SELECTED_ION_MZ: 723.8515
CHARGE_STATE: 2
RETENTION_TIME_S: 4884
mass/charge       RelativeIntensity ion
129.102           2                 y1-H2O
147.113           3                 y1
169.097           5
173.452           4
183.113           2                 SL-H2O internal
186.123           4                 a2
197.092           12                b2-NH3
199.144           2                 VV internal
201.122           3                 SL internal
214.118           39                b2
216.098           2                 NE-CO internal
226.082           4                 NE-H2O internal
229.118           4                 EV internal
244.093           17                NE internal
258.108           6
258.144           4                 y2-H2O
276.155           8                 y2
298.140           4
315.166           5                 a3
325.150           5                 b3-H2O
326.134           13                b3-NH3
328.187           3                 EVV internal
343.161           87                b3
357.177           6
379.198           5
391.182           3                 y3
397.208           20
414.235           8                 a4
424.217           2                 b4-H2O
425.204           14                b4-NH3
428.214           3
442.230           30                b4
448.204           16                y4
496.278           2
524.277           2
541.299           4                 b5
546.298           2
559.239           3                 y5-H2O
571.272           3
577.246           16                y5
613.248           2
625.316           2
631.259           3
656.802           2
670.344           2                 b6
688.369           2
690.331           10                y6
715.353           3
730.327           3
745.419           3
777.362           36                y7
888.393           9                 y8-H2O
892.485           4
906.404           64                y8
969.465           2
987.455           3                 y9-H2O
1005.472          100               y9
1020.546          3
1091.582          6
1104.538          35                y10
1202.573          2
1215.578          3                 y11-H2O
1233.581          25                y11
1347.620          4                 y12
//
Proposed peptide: VNEVVESLEGDEK - 99%
Modified residues: none | Explained intensity: 86% | Backbone bonds with an ion: 12 of 12 | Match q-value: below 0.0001 | From protein: Chaperonin GroEL (groL, C0CXN0) | Species: [Clostridium] asparagiforme

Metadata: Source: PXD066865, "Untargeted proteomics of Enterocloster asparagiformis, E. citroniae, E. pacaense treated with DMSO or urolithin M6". Sample details: material: cell lysate; treatment: vehicle (DMSO); time: 4 h. Digestion of the proteins employed trypsin. Instrument used: Orbitrap Fusion.